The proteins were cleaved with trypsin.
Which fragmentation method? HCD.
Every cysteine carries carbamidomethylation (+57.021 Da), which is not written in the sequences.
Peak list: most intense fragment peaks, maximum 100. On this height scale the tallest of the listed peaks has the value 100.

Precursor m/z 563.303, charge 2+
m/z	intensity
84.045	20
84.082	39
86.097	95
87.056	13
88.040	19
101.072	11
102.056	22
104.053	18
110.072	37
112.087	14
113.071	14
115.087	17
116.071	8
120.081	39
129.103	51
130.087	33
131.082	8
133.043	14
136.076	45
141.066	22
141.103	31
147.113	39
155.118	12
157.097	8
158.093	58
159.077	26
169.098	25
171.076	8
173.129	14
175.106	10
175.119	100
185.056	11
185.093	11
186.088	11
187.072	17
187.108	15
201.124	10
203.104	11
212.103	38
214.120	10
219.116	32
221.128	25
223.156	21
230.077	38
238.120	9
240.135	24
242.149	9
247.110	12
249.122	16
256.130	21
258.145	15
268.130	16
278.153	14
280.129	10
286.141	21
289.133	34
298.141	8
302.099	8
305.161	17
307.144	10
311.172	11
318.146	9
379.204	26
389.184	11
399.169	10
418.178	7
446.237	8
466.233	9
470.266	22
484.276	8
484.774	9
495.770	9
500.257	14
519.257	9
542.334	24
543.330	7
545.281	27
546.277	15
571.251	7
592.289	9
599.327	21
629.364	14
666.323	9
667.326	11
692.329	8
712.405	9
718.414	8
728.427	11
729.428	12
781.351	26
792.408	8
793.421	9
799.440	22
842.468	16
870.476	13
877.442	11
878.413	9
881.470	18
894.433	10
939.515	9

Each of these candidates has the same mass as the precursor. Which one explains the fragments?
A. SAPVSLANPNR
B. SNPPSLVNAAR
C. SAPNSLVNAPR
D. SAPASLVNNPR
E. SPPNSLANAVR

Answer: D
Matched fragment ions of the b and y series: 6 for A, 1 for B, 5 for C, 9 for D and 2 for E.

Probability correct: 0.90
Peak assignments: imm(L/I) 86.10 | imm(N) 87.06 | imm(R-NH3) 112.09 | a2 131.08 | b2-H2O 141.07 | y1-NH3 158.09 | b2 159.08 | y1 175.12 | b3-H2O 238.12 | int(APA) 240.14 | b3 256.13 | y9(2+) 484.28 | y9(2+)+i 484.77 | y4 500.26 | y5 599.33 | y6 712.41 | y7 799.44 | y8 870.48